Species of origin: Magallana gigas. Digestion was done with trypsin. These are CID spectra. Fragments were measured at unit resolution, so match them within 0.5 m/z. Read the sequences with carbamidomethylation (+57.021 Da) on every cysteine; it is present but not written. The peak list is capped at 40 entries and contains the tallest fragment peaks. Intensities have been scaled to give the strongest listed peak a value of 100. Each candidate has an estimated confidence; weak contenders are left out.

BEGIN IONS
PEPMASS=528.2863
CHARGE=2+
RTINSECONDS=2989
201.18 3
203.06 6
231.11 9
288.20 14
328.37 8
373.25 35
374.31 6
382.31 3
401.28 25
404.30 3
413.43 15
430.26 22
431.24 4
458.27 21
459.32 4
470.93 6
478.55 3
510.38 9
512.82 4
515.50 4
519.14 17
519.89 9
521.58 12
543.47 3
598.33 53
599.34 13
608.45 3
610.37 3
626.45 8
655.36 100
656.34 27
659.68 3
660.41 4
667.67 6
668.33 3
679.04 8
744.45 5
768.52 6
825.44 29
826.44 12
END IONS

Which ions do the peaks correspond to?
a2: 203.06
b2: 231.11
b3: 288.20
y7²⁺: 328.37
a4: 373.25
b4: 401.28
y9²⁺: 413.43
y4: 430.26
y4 13C: 431.24
b5: 458.27
b5 13C: 459.32
parent-H2O²⁺: 519.14
y6: 598.33
y6 13C: 599.34
b7-H2O: 608.45
b7: 626.45
y7: 655.36
y7 13C: 656.34
y8: 768.52
y9: 825.44
y9 13C: 826.44

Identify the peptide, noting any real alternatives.
VMGIGPAPASR
ID confidence: 99%

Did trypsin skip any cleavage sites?
No, none.

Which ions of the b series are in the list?
b2, b3, b4, b5 and b7.

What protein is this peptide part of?
3-ketoacyl-CoA thiolase, mitochondrial (CGI_10002160, K1PF60), residues 299 to 309; number of other genes with the same peptide: 6.